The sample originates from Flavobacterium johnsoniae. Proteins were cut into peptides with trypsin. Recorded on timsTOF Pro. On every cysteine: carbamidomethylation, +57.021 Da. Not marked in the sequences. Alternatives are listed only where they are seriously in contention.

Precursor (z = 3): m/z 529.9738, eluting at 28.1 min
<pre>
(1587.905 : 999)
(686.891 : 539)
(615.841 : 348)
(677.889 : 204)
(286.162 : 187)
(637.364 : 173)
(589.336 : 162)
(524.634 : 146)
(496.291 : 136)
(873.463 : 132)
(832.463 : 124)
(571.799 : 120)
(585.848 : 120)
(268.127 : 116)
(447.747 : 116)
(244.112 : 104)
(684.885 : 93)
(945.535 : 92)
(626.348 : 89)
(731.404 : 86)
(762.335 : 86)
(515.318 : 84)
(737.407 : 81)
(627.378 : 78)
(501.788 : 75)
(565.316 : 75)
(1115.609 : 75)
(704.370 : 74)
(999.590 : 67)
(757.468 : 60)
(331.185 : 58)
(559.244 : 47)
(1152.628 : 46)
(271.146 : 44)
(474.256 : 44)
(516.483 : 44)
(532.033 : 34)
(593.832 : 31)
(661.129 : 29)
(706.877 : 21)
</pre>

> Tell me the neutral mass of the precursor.
It comes to 1586.900 Da, via (m/z − 1.00728) × 3.

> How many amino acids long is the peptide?
Length: 15 residues.

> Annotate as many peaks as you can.
y6-H2O²⁺ = 286.16, y6 = 589.34, y11²⁺ = 593.83, b6-NH3 = 626.35, y12²⁺ = 637.36, y13-H2O²⁺ = 677.89, y13²⁺ = 686.89, y7 = 704.37, y8 = 832.46, y9 = 945.54, b9 = 999.59

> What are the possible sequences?
1) SKVSQILKDQGVTGK, 0.99

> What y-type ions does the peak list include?
y6, y7, y8, y9, y11, y12 and y13.

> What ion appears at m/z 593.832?
m/z 593.832 corresponds to y11²⁺, i.e. the last 11 residues (QILKDQGVTGK), charge 2+.

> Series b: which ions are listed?
b9.

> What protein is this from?
Chaperone protein ClpB (clpB, A0A1J7CHJ3), residues 118 to 132.